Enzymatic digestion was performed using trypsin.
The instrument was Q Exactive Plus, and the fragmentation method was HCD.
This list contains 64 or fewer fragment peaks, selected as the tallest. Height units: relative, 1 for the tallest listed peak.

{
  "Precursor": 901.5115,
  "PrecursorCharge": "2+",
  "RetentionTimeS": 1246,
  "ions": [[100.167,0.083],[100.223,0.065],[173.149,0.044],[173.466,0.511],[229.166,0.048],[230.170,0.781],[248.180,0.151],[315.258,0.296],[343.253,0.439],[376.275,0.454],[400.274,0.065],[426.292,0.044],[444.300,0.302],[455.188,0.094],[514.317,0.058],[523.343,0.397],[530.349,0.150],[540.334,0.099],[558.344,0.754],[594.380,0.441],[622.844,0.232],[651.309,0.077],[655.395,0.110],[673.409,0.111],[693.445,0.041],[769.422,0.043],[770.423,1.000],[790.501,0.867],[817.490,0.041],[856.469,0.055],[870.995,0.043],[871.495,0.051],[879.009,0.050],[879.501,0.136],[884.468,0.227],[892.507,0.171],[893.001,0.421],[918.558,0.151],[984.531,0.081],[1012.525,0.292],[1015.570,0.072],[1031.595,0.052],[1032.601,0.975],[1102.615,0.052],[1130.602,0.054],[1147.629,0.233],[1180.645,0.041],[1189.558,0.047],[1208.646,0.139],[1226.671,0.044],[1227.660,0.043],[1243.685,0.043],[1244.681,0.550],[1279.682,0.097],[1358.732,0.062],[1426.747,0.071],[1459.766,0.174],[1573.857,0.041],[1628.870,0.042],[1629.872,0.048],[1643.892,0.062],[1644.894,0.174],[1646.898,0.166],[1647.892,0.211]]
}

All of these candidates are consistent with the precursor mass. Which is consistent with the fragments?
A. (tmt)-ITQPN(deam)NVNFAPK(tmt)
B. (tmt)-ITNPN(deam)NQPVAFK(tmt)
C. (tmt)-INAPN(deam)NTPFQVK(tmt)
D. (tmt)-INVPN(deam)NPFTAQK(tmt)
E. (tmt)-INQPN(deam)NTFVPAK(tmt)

Select B ((tmt)-ITNPN(deam)NQPVAFK(tmt)). Ion types: b and y; matched: 6 for A, 22 for B, 4 for C, 5 for D and 6 for E.

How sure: very high
Identified fragments: 230.170 [cleaved tag], 315.258 [a1+], 343.253 [b1+], 376.275 [y1+], 426.292 [b2-H2O+], 444.300 [b2+], 455.188 [int. PN(deam)NQ], 523.343 [y2+], 530.349 [a3+], 540.334 [b3-H2O+], 558.344 [b3+], 594.380 [y3+], 622.844 [y9++], 651.309 [int. PN(deam)NQPV], 655.395 [b4+], 693.445 [y4+], 770.423 [b5+], 790.501 [y5+], 856.469 [a6+], 884.468 [b6+], 892.507 [precursor-H2O++], 893.001 [precursor-NH3++], 918.558 [y6+], 984.531 [a7+], 1012.525 [b7+], 1015.570 [y7-NH3+], 1032.601 [y7+], 1130.602 [y8-NH3+], 1147.629 [y8+], 1180.645 [a9+], 1208.646 [b9+], 1227.660 [y9-NH3+], 1244.681 [y9+], 1279.682 [b10+], 1358.732 [y10+], 1426.747 [b11+], 1459.766 [y11+]